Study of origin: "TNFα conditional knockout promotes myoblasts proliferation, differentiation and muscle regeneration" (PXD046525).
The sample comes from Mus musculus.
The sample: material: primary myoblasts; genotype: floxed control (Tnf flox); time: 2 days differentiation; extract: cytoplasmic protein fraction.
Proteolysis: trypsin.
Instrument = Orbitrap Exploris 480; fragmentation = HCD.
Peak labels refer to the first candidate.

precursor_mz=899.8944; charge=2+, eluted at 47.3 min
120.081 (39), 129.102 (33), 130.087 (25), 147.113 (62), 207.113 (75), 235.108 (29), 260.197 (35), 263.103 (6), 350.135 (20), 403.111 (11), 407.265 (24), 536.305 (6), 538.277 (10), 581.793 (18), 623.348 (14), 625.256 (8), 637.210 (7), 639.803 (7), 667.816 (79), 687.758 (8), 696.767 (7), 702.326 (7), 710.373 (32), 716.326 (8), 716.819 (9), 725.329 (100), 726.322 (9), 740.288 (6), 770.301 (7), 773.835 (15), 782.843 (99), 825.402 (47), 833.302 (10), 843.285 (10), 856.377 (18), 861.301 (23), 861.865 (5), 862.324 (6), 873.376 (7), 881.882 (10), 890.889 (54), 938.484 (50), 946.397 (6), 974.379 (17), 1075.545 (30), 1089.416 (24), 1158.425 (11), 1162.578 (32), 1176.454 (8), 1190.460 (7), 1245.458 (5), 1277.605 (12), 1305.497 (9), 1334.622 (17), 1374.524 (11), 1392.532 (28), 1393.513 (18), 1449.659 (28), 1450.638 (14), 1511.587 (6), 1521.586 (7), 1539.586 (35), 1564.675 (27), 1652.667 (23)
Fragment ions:
y13(2+): 725.329
y14(2+): 782.843
y12(2+): 667.816
a2: 207.113
y1: 147.113
p-H2O(2+): 890.889
y8: 938.484
y7: 825.402
imm. F: 120.081
b14: 1539.586
y2: 260.197
y1-H2O: 129.102
y10: 1162.578
y6: 710.373
y9: 1075.545
b2: 235.108
y13: 1449.659
b13: 1392.532
y14: 1564.675
y1-NH3: 130.087
b10: 1089.416
y3: 407.265
b8: 861.301
b15: 1652.667
b3: 350.135
y15(2+): 856.377
y10(2+): 581.793
b9: 974.379
y12: 1334.622
y14-H2O(2+): 773.835
y5: 623.348
y11: 1277.605
b11-H2O: 1158.425
internal DN(deam)GD: 403.111
b13-H2O: 1374.524
b8-H2O: 843.285
a8: 833.302
y9(2+): 538.277
y13-NH3(2+): 716.819
b13-H2O(2+): 687.758
y13-H2O(2+): 716.326
b11: 1176.454
b6: 637.210
b14(2+): 770.301
b14-H2O: 1521.586
b13(2+): 696.767
y4: 536.305
a14: 1511.587
a9: 946.397
internal FD: 263.103
b12-H2O: 1245.458
Candidates, best first:
1. SFDN(deam)GDSHLDSSEFLK	99%
Calculated monoisotopic mass: 1797.7693 Da
Explained intensity: 92%
Backbone bonds with an ion: 15 of 15
Source protein: Follistatin-related protein 1 (Fstl1, Q62356)
Residues: 153-168
Taxon: Mus musculus
Stretches of unproven order: none